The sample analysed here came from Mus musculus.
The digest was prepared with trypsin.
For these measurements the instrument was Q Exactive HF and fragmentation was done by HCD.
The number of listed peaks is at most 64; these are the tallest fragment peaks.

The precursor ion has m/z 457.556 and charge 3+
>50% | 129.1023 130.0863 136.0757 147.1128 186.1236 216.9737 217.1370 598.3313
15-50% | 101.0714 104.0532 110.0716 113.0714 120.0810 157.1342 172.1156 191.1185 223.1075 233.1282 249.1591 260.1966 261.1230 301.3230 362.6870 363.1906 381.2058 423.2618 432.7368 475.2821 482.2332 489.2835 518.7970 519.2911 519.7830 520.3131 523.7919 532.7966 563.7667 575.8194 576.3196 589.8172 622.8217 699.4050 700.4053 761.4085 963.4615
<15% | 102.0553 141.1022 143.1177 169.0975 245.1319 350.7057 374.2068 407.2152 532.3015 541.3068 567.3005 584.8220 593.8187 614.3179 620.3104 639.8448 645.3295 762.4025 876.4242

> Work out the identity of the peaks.
147.11 y1 +K; 761.41 y6; 381.21 y6++; 876.42 y7 +D; 963.46 y8 +S; 482.23 y8++; 563.77 y9++ +Y; 620.31 y10++ +L; 245.13 b2 +ML; 129.10 y1-H2O; 130.09 y1-NH3; 217.14 a2; 104.05 imm M; 136.08 imm Y

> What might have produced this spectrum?
MLYSDTGRNWK [0.99]

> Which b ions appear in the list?
b2.

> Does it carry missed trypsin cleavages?
Missed after R8; count 1.

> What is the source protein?
Contactin-associated protein-like 2 (Cntnap2, Q9CPW0), residues 115 to 125.